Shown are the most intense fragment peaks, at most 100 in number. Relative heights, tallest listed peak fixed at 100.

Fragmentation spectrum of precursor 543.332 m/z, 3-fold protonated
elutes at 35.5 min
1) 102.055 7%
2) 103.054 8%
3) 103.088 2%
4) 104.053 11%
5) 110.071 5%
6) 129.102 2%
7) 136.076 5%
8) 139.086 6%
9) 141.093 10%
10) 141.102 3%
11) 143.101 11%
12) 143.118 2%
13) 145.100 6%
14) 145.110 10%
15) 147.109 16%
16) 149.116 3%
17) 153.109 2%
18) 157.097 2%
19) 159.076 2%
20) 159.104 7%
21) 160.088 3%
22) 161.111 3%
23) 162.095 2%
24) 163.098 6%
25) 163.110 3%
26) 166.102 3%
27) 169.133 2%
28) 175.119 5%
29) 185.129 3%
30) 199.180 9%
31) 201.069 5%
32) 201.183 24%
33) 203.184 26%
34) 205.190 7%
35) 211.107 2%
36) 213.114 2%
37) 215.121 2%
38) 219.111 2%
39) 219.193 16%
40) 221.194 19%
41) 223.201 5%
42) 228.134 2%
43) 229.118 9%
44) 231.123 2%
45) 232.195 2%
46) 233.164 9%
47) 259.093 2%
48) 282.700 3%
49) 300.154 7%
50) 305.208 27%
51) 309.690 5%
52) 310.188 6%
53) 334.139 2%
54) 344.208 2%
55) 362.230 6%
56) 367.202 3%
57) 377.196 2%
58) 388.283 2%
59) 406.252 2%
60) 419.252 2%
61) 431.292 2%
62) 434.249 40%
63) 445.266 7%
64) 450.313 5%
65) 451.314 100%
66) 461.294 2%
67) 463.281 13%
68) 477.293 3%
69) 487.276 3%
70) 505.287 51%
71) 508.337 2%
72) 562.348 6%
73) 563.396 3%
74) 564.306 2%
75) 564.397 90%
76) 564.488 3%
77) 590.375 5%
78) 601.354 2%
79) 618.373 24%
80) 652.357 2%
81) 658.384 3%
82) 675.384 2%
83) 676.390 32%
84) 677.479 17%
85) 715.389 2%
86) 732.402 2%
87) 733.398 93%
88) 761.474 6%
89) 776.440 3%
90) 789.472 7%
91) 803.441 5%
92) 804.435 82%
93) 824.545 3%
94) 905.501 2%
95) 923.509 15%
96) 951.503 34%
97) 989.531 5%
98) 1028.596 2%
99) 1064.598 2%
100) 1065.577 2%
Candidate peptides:
1) (itraq8)-EAIDAFILK(itraq8), probability 99%
Mods: an iTRAQ 8-plex tag on the N-terminus and an iTRAQ 8-plex tag on K9; Chemical formula: C62[13C]14H126N16[15N]2O20; Bond coverage: 8 of 8; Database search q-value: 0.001; Source protein: Argininosuccinate synthase (argG, B0JM14); Organism: Microcystis aeruginosa; Precursor neutral mass: 1626.974 Da; Order not shown by the fragments: none
Identified fragments:
m/z 451.314: y1
m/z 564.397: y2
m/z 282.700: y2 2+
m/z 677.479: y3
m/z 824.545: y4
m/z 562.348: y7 2+
m/z 434.249: b1
m/z 505.287: b2
m/z 618.373: b3
m/z 733.398: b4
m/z 804.435: b5
m/z 951.503: b6
m/z 1064.598: b7
m/z 487.276: b2-H2O
m/z 715.389: b4-H2O
m/z 406.252: a1
m/z 477.293: a2
m/z 590.375: a3
m/z 776.440: a5
m/z 923.509: a6
m/z 219.111: AF internal
m/z 229.118: ID internal
m/z 300.154: AID internal
m/z 102.055: immonium E
m/z 305.208: tag ion

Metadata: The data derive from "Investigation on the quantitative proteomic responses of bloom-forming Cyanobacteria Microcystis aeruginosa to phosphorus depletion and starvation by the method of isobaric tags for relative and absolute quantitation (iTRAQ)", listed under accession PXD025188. The analysed material came from Microcystis aeruginosa. Digest: trypsin. Instrument and fragmentation method: Q Exactive HF, HCD.